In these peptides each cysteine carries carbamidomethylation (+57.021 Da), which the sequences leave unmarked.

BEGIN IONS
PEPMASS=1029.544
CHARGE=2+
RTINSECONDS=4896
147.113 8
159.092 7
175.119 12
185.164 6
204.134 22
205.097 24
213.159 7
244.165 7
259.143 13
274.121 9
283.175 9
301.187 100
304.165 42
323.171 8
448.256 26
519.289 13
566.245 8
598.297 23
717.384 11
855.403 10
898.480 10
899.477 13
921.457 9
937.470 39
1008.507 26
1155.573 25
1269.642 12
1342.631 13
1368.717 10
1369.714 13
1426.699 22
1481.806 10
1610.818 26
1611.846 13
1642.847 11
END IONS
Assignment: FGVICLEDLIHEIAFPGK (firm)
PTMs: only the fixed ones
Elemental formula: C96H148N22O26S
Matched intensity: 58%
Protein match: Ribosomal protein uL30-like (RPL7L1, Q6DKI1)
Taxon: Homo sapiens
Observed mass: 2057.073 Da
Assigned peaks: 147.113: y1, 185.164: int VI-CO, 204.134: y2, 205.097: b2, 213.159: int VI, 274.121: int IC, 283.175: y3-H2O, 301.187: y3, 304.165: b3, 448.256: y4, 519.289: y5, 898.480: y8, 1368.717: y12, 1369.714: y12 iso1, 1426.699: b12, 1481.806: y13, 1610.818: b14

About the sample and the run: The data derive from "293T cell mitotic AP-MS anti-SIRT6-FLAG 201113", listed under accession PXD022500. The sample originates from Homo sapiens. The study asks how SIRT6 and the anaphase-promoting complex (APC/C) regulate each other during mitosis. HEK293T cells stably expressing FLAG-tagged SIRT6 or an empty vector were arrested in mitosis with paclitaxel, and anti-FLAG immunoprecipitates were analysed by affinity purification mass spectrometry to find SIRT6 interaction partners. Sample conditions: strain: HEK293T; material: cells; treatment: paclitaxel (mitotic arrest); time: mitosis; medium: DMEM with 10% fetal bovine serum; extract: anti-FLAG immunoprecipitation, in-gel digest. The protein sample was treated with trypsin for digestion. MS2 spectra: HCD, acquired on Q Exactive HF.